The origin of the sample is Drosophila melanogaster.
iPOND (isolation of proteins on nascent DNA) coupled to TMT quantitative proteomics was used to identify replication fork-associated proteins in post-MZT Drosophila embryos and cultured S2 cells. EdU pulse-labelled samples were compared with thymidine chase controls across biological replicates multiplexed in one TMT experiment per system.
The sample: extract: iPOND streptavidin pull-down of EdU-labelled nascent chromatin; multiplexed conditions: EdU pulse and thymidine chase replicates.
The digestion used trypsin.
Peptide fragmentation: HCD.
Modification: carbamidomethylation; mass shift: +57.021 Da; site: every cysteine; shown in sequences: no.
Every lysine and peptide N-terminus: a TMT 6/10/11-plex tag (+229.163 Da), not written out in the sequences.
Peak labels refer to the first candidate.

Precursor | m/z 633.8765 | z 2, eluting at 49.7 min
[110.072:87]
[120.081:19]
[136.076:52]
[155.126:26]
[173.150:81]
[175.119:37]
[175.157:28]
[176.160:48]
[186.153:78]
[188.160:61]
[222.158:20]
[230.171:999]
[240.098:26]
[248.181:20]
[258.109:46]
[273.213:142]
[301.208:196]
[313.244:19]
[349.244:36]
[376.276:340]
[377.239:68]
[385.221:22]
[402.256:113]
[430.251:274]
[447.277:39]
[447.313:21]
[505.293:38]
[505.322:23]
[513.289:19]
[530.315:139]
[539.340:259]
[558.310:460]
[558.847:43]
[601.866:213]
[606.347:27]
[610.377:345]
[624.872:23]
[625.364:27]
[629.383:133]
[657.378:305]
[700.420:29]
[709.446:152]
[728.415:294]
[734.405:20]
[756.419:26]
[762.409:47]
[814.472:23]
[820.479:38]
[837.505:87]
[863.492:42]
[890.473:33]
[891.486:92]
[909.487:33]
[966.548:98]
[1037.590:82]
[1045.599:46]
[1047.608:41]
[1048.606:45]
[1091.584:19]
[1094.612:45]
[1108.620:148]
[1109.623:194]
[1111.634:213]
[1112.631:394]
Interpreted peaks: 136.076 = immonium Y, 230.171 = tag ion, 240.098 = internal-EQ-H2O, 258.109 = internal-EQ, 273.213 = a(1), 301.208 = b(1), 376.276 = y(1), 402.256 = a(2), 430.251 = b(2), 530.315 = a(3), 539.340 = y(2), 558.310 = b(3), 610.377 = y(3), 624.872 = prec-H2O²⁺, 625.364 = prec-NH3²⁺, 629.383 = a(4), 657.378 = b(4), 700.420 = a(5), 709.446 = y(4), 728.415 = b(5), 820.479 = y(5)-NH3, 837.505 = y(5), 891.486 = b(6), 966.548 = y(6)
Possible peptides:
1. AEQVAYK (99%)
Modifications: only the fixed ones; Mass error: -0.1 ppm; Matched intensity: 65%; Protein match: U1 small nuclear ribonucleoprotein 70 kDa (snRNP-U1-70K, P17133); Protein positions: 74-80; Order not fixed by the main ion series: none